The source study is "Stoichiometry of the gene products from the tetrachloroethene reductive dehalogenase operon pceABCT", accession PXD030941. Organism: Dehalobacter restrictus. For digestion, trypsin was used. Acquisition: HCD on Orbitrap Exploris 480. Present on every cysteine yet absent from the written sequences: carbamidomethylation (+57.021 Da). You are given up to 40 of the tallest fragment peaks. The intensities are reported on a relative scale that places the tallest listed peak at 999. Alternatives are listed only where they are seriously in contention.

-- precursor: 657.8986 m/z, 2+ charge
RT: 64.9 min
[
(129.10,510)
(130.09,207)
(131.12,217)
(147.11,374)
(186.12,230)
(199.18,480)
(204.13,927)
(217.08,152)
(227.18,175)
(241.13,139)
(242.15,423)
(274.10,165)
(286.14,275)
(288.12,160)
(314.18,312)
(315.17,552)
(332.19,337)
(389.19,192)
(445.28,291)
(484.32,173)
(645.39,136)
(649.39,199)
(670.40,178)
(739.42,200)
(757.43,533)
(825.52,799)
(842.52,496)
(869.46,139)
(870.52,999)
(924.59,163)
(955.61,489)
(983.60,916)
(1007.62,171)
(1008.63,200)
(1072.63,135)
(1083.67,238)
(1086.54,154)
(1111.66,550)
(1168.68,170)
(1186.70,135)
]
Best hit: TRLIWSILQGK
Chance of being right: 99%
Close rivals: nothing close
Modified residues: none
Calculated mass: 1313.7820 Da
Error: +0.5 ppm
Backbone bonds with an ion: 7 of 10
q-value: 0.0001
Organism: Dehalobacter restrictus
Precursor neutral mass: 1313.783 Da
Stretches of unproven order: T1-I4
Marked peaks:
[
(129.10,510) <y1-H2O>
(130.09,207) <y1-NH3>
(131.12,217) <none>
(147.11,374) <y1>
(186.12,230) <y2-H2O>
(199.18,480) <internal LI-CO>
(204.13,927) <y2>
(217.08,152) <none>
(227.18,175) <internal LI>
(241.13,139) <b2-NH3>
(242.15,423) <internal LQ>
(274.10,165) <none>
(286.14,275) <none>
(288.12,160) <none>
(314.18,312) <y3-H2O>
(315.17,552) <y3-NH3>
(332.19,337) <y3>
(389.19,192) <none>
(445.28,291) <y4>
(484.32,173) <b4>
(645.39,136) <y6>
(649.39,199) <p-NH3 2+>
(670.40,178) <b5>
(739.42,200) <b6-H2O>
(757.43,533) <b6>
(825.52,799) <none>
(842.52,496) <a7>
(869.46,139) <none>
(870.52,999) <b7>
(924.59,163) <none>
(955.61,489) <a8>
(983.60,916) <b8>
(1007.62,171) <none>
(1008.63,200) <none>
(1072.63,135) <none>
(1083.67,238) <a9>
(1086.54,154) <none>
(1111.66,550) <b9>
(1168.68,170) <b10>
(1186.70,135) <none>
]